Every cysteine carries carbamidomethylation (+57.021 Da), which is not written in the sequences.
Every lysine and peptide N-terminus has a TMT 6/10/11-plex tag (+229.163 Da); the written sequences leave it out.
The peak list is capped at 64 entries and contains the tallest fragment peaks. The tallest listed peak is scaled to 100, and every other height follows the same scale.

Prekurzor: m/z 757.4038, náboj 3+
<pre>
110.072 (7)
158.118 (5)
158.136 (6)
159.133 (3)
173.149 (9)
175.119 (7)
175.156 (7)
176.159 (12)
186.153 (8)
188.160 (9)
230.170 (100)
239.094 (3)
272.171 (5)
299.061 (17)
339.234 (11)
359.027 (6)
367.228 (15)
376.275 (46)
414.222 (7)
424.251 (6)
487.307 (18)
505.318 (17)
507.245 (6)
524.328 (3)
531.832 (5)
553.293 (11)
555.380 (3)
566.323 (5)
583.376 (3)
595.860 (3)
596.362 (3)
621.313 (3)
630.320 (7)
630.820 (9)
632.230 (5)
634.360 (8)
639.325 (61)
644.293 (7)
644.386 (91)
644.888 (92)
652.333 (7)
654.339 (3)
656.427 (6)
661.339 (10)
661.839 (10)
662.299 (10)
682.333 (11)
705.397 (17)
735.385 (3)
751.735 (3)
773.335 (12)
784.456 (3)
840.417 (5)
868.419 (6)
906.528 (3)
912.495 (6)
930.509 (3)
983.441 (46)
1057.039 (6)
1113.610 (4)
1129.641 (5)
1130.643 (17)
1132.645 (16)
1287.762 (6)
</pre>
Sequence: HGEEWDPQKAEEK 99%
Modified residues: only the fixed ones; Formula: C92[13C]12H159N22[15N]3O31; Precursor error: -2.3 ppm; Matched intensity: 62%; Bond coverage: 12 of 12; Source protein: Sperm-associated antigen 7 (Spag7, Q7TNE3); Location: 123-135; Taxon: Mus musculus; Observed mass: 2269.190 Da; Order not fixed by the main ion series: none
Peak annotations: 230.170 (tag ion), 644.888 (y7^2+ M+1), 644.386 (y7^2+), 983.441 (b6), 376.275 (y1), 487.307 (y2-H2O), 505.318 (y2), 705.397 (y4), 367.228 (b1), 682.333 (b4), 339.234 (a1), 553.293 (b3), 634.360 (y3), 110.072 (imm. H), 1287.762 (y7), 424.251 (b2), 912.495 (int PQKAEE), 868.419 (b5), 531.832 (y5^2+), 840.417 (a5), 583.376 (int PQK), 596.362 (y6^2+ M+1), 654.339 (a4), 595.860 (y6^2+), 751.735 (parent-NH3^3+)

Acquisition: The sample comes from Mus musculus. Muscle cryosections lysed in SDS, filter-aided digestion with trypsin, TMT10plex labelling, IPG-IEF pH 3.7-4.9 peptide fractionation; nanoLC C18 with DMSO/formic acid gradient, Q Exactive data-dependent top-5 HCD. Conditions of this sample: strain: C57BL/6 background; material: tibialis anterior muscle; health: mixed: healthy and Duchenne muscular dystrophy models; multiplexed genotypes: wild type, mdx, mdx52 (3 mice each); fraction: IEF fraction 57. Proteolysis was carried out with trypsin. Mass spectrometer: Q Exactive. Fragmentation method: HCD.